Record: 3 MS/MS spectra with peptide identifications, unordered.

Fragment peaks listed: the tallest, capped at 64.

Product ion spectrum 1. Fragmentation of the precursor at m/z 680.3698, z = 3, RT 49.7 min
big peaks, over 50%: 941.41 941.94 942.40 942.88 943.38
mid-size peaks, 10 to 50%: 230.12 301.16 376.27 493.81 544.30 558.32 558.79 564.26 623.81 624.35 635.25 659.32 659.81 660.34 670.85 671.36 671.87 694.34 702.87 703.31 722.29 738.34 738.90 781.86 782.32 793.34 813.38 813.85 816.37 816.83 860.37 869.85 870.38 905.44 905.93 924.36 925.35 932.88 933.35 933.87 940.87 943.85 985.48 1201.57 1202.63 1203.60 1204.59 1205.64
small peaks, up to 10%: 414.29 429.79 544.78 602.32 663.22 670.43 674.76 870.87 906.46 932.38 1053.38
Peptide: [TMT6plex]-ALSK[TMT6plex]QEMASASSSQR
Posterior probability: 99%
Modifications: a TMT 6/10/11-plex tag on the N-terminus and a TMT 6/10/11-plex tag on K4
Molecular formula: C78[13C]8H149N23[15N]2O29S
Theoretical neutral mass: 2038.0883 Da
Intensity explained: 30%
Neutral mass: 2038.088 Da
What each peak is: 301.16 b1 | 414.29 b2 | 429.79 b4(2+) | 493.81 b5(2+) | 558.32 b6(2+) | 564.26 y5 | 623.81 b7(2+) | 635.25 y6 | 659.81 b8(2+) | 702.87 b9(2+) | 722.29 y7 | 738.34 b10(2+) | 781.86 b11(2+) | 793.34 y8 | 813.38 y13(2+) | 870.38 y14(2+) | 924.36 y9 | 925.35 y9 iso1 | 933.35 b14(2+) | 1053.38 y10

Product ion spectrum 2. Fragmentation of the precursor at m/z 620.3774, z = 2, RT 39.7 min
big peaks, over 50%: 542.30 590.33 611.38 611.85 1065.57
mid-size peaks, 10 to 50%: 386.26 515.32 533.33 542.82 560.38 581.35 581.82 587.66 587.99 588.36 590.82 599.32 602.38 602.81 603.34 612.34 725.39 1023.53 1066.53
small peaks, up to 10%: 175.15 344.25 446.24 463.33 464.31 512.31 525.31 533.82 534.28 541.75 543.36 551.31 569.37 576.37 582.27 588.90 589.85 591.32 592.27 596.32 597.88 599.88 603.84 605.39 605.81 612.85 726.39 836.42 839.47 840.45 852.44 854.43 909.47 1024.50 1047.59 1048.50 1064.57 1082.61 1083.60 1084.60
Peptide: [TMT6plex]-REPLPSRR
Posterior probability: 95%
Modifications: a TMT 6/10/11-plex tag on the N-terminus
Molecular formula: C50[13C]4H95N18[15N]O14
Theoretical neutral mass: 1238.7410 Da
Intensity explained: 29%
Neutral mass: 1238.740 Da
What each peak is: 175.15 y1 | 386.26 b1 | 515.32 b2 or y4 | 533.33 b7(2+) | 611.38 parent-H2O(2+) | 612.34 b3 | 725.39 y6 or b4 | 836.42 y7-H2O | 854.43 y7 | 909.47 b6 | 1047.59 b7-H2O | 1048.50 b7-NH3 | 1065.57 b7 | 1066.53 b7 iso1

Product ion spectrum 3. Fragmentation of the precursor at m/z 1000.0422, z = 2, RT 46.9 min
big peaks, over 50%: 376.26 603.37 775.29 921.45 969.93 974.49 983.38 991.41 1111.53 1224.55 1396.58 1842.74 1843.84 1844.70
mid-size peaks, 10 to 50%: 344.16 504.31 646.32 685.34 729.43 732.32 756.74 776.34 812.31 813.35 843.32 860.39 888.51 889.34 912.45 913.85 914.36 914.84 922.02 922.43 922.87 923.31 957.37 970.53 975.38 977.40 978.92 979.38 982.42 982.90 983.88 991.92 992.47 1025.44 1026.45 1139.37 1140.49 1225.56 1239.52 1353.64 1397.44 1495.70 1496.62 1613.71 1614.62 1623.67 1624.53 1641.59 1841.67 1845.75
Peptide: [TMT6plex]-RMEELHNQEVQK[TMT6plex]
Posterior probability: 99%
Modifications: a TMT 6/10/11-plex tag on the N-terminus and a TMT 6/10/11-plex tag on K12
Molecular formula: C79[13C]8H145N23[15N]2O26S
Theoretical neutral mass: 1998.0722 Da
Intensity explained: 54%
Neutral mass: 1998.070 Da
What each peak is: 376.26 y1 | 504.31 y2 | 603.37 y3 | 646.32 b3 | 732.32 y4 | 775.29 b4 | 776.34 b4 iso1 | 812.31 b11(2+) | 843.32 y5-NH3 | 860.39 y5 | 888.51 b5 | 889.34 b5 iso1 | 957.37 y6-NH3 | 974.49 y6 | 975.38 y6 iso1 | 991.41 parent-H2O(2+) | 991.92 parent-NH3(2+) | 1025.44 b6 | 1111.53 y7 | 1139.37 b7 | 1224.55 y8 | 1225.56 y8 iso1 | 1239.52 a8 | 1353.64 y9 | 1396.58 b9 | 1397.44 b9 iso1 | 1495.70 b10 | 1496.62 b10 iso1 | 1613.71 y11 | 1623.67 b11 | 1624.53 b11 iso1

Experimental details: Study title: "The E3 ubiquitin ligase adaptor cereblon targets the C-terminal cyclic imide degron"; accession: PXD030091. Species in the dataset: Homo sapiens and Bos taurus. Digested with trypsin. The mass spectrometer used was Orbitrap Fusion Lumos, with CID as the fragmentation method. Expect fragment mass errors of up to 0.5 m/z.